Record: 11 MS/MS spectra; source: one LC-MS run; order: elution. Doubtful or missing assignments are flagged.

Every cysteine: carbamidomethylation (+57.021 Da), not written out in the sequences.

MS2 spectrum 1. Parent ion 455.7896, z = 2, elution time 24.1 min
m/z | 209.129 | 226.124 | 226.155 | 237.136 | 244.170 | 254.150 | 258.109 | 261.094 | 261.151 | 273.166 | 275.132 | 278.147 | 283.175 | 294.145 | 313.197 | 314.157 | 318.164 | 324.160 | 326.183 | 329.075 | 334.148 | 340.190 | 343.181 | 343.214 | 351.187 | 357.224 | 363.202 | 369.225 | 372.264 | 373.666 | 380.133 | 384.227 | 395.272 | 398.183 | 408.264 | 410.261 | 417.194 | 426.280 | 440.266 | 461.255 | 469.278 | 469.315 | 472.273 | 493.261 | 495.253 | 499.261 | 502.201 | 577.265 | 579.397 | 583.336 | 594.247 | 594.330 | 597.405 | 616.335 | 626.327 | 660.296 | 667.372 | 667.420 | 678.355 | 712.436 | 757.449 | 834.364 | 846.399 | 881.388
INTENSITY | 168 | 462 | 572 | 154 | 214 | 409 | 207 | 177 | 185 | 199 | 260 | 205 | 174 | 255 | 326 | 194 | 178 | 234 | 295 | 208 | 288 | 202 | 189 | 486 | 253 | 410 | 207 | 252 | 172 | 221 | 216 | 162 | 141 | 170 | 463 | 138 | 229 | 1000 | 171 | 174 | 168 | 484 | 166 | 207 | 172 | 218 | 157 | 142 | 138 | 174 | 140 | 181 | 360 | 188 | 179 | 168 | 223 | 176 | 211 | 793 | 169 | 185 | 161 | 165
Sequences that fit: unknown

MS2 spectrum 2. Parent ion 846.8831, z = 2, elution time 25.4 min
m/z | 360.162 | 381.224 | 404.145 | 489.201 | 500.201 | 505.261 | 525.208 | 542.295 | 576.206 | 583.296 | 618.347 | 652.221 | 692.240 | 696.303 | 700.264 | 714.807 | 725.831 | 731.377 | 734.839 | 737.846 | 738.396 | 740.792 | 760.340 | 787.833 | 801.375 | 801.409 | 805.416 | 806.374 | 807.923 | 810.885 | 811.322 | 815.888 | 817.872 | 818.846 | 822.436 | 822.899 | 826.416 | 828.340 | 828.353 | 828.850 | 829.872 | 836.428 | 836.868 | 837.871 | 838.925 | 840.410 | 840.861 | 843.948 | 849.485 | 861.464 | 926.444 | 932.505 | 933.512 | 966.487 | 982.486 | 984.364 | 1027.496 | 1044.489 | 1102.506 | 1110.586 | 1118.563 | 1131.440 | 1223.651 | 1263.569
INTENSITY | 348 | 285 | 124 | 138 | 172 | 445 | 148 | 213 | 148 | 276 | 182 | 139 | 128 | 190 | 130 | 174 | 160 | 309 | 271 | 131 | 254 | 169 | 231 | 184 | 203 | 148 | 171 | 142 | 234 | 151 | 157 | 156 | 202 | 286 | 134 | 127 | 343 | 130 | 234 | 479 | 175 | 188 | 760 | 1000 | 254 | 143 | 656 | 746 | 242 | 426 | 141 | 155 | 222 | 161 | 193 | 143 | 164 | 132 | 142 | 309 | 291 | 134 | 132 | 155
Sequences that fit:
- SNDNGSGEAGSVITEQK, probability 70%
Peak annotations: 837.871 -> precursor-H2O 2+ | 505.261 -> y4 | 861.464 -> y8 | 1118.563 -> y11 | 618.347 -> y5 | 932.505 -> y9 | 737.846 -> y15-NH3 2+

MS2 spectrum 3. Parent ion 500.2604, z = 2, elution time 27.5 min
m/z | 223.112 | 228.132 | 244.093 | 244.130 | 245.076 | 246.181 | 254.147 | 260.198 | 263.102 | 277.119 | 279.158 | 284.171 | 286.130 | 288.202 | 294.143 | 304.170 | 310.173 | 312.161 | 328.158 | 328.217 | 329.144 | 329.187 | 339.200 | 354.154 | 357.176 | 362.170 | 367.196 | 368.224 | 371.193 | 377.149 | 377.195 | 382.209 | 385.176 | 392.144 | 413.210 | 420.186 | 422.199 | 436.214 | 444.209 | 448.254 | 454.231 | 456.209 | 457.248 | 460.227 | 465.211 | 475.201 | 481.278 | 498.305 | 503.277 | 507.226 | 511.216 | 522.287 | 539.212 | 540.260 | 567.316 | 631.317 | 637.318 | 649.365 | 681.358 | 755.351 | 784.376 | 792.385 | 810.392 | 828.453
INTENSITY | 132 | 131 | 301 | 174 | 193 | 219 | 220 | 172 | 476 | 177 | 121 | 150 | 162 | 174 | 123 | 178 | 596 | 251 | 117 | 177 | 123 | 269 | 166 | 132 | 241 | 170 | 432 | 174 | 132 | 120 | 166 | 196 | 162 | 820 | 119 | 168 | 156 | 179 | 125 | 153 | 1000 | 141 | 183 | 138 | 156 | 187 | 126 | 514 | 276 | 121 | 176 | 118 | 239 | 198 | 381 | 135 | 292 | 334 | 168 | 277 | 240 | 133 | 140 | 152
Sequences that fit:
- SKFDEFVK, probability 70%
Peak annotations: 637.318 -> y5 | 784.376 -> y6 | 246.181 -> y2 | 460.227 -> b4-H2O | 522.287 -> y4

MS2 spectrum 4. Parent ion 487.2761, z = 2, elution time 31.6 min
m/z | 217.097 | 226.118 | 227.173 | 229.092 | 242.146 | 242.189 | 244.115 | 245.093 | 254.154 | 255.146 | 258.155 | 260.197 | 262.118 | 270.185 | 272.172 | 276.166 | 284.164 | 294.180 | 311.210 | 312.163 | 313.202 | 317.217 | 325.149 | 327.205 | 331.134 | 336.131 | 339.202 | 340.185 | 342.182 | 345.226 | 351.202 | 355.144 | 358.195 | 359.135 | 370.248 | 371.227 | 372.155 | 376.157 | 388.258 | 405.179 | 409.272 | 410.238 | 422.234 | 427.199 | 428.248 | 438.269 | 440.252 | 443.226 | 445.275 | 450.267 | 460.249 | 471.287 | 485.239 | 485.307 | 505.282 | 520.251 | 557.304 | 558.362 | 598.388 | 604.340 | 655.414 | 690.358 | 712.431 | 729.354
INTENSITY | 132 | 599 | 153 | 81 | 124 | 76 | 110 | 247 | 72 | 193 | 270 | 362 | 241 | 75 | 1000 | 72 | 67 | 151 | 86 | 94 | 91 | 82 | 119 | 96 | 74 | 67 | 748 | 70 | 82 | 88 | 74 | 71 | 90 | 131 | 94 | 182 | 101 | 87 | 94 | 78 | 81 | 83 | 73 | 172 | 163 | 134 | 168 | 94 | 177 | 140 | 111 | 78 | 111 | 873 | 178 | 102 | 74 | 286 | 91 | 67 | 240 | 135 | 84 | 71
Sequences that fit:
- FNNIPQIK, probability 80%
Peak annotations: 485.307 -> y4 | 339.202 -> IPQ internal | 260.197 -> y2 | 245.093 -> b2-NH3 | 262.118 -> b2 | 371.227 -> y3-NH3 | 359.135 -> b3-NH3 | 388.258 -> y3 | 598.388 -> y5 | 376.157 -> b3 | 712.431 -> y6
Probable co-eluting peptide: LTTPLQVAK (2+), giving 317.217 -> y3 | 445.275 -> y4 | 558.362 -> y5 | 655.414 -> y6

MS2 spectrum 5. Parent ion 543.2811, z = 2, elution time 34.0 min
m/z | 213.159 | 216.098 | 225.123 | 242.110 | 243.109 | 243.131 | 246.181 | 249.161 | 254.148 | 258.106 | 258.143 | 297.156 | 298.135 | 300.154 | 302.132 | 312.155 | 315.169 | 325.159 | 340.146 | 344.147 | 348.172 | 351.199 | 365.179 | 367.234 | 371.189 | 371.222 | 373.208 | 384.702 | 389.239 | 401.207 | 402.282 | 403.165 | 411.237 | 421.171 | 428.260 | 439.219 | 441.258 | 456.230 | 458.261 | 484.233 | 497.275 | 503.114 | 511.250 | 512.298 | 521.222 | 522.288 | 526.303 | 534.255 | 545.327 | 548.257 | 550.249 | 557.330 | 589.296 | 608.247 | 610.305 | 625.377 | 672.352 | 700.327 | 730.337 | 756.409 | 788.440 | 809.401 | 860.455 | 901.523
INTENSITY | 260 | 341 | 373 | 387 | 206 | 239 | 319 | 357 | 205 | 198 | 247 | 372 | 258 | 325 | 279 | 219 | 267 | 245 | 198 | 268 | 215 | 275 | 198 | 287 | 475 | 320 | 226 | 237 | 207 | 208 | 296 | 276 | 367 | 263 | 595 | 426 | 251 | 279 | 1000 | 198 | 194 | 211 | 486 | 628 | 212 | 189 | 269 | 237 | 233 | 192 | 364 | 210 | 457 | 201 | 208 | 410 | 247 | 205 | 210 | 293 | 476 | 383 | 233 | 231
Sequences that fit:
- LYIEQYEK, probability 40%
Peak annotations: 439.219 -> y3 | 809.401 -> y6 | 550.249 -> y4-NH3 | 249.161 -> a2 | 258.143 -> y2-H2O | 340.146 -> y5-NH3 2+

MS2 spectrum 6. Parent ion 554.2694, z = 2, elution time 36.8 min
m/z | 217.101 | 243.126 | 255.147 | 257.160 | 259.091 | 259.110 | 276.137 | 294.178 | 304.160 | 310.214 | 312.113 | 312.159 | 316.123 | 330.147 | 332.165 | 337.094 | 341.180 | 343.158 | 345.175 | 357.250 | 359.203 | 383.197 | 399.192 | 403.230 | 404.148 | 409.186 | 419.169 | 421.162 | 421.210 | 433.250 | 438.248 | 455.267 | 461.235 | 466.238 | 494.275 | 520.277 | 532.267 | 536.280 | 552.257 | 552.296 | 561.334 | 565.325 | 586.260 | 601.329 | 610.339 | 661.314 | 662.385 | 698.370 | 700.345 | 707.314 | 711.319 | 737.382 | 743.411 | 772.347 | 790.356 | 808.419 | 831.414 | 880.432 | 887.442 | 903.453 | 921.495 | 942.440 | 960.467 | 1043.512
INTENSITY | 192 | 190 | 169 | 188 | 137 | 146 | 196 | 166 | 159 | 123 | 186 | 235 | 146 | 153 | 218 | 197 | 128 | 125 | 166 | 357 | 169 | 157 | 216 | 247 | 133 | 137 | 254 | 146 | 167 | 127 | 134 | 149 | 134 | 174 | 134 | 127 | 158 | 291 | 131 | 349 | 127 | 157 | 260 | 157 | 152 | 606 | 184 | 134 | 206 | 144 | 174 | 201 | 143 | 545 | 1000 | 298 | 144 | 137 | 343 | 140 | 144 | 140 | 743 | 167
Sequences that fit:
- FGIEEEVER, probability 50%
- FGLEEEVER, probability 50%
These differ only by I and L, which have the same mass.
Peak annotations, taking the likeliest candidate: 790.356 -> y6 | 960.467 -> y8 | 661.314 -> y5 | 772.347 -> y6-H2O | 403.230 -> y3 | 304.160 -> y2 | 532.267 -> y4 | 903.453 -> y7 | 942.440 -> y8-H2O

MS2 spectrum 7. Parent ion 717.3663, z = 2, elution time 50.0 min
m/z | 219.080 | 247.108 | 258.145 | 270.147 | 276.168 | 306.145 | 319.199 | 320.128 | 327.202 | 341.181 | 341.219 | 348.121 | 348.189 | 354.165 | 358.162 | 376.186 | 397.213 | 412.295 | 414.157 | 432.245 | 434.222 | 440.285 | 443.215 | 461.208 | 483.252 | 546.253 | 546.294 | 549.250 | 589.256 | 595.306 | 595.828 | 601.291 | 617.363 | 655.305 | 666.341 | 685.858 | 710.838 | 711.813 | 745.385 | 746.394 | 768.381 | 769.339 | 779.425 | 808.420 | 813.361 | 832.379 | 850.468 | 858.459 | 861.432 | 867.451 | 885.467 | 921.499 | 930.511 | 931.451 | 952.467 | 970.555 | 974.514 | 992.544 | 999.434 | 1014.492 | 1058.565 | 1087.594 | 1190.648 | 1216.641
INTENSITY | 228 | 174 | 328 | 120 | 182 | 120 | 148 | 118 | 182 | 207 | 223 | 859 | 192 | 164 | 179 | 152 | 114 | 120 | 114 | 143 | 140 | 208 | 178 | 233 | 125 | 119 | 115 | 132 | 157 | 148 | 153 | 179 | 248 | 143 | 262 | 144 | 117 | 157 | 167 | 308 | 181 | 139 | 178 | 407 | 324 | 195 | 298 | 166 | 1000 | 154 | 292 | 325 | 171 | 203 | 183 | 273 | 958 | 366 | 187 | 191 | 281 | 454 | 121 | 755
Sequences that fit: not identified

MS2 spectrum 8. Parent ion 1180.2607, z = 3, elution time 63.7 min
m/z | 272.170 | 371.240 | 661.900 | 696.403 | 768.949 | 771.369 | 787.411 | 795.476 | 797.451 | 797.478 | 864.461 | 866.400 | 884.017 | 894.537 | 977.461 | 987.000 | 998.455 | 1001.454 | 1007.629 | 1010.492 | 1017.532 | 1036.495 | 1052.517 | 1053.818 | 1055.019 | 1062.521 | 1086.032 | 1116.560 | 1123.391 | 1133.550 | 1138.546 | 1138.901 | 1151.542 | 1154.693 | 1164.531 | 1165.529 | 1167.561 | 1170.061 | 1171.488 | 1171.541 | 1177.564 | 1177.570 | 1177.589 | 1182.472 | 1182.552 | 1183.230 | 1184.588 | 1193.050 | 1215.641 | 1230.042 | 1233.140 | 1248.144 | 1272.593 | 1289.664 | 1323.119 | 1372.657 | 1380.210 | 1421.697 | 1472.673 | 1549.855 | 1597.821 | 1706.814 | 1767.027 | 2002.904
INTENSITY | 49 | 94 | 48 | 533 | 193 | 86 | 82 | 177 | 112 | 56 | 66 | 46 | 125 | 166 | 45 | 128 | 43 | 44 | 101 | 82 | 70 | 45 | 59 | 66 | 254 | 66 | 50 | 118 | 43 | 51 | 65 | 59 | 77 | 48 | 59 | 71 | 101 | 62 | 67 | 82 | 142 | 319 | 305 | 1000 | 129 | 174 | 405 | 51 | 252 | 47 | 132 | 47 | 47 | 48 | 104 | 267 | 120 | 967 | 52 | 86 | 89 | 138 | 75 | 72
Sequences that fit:
- LKLVHTTTTTTTTTTNTEFVKSSCTFTTYPR, probability 60%
Peak annotations: 894.537 -> b8 | 1323.119 -> y23 2+ | 1171.541 -> y20 2+ | 272.170 -> y2 | 1272.593 -> y22 2+

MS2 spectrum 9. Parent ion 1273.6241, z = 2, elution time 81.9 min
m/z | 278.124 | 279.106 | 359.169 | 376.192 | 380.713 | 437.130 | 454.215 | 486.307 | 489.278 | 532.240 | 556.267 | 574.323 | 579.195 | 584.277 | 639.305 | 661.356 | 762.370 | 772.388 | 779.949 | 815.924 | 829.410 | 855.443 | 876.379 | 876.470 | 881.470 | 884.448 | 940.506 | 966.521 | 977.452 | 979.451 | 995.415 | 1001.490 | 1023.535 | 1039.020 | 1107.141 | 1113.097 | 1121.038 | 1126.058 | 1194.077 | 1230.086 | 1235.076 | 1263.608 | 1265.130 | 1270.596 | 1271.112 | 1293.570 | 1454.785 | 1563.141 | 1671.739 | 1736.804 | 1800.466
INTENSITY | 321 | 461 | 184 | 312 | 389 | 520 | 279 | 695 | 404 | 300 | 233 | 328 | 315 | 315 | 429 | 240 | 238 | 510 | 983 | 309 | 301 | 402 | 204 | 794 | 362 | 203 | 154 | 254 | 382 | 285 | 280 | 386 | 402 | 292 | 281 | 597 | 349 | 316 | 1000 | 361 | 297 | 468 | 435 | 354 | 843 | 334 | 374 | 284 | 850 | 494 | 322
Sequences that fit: not identified

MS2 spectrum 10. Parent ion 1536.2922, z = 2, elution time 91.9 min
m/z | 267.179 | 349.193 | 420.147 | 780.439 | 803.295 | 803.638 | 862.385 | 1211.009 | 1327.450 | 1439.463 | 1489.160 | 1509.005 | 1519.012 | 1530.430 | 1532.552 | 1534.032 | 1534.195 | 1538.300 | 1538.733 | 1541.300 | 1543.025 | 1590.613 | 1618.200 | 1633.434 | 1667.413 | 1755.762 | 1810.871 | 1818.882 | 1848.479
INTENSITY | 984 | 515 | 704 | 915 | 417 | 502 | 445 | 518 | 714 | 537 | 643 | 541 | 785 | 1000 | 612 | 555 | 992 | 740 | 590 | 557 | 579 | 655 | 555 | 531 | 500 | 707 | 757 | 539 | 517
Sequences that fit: not identified

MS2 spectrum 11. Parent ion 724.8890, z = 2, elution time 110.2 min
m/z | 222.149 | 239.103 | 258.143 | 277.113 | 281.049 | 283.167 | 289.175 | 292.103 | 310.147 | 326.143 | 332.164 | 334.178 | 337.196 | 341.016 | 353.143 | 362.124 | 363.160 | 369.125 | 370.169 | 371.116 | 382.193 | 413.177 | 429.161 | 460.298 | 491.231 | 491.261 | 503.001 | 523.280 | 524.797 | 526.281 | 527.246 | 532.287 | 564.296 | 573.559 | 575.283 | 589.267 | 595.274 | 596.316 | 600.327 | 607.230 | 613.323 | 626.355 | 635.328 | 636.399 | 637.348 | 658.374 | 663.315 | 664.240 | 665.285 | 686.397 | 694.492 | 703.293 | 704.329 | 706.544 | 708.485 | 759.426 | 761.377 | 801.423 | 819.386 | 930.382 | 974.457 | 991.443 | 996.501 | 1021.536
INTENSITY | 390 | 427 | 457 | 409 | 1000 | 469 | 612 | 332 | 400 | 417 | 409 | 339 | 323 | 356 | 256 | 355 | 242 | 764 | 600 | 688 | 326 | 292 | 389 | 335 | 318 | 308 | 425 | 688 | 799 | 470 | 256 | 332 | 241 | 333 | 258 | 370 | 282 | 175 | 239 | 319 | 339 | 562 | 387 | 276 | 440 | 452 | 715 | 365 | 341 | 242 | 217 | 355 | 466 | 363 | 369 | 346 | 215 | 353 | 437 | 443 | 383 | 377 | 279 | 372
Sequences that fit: no reliable match

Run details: The biological material was derived from Arabidopsis thaliana. The sample: extract: IgG bead affinity purification, in-gel tryptic digest. Protein cleavage by trypsin. Spectrometer: maXis.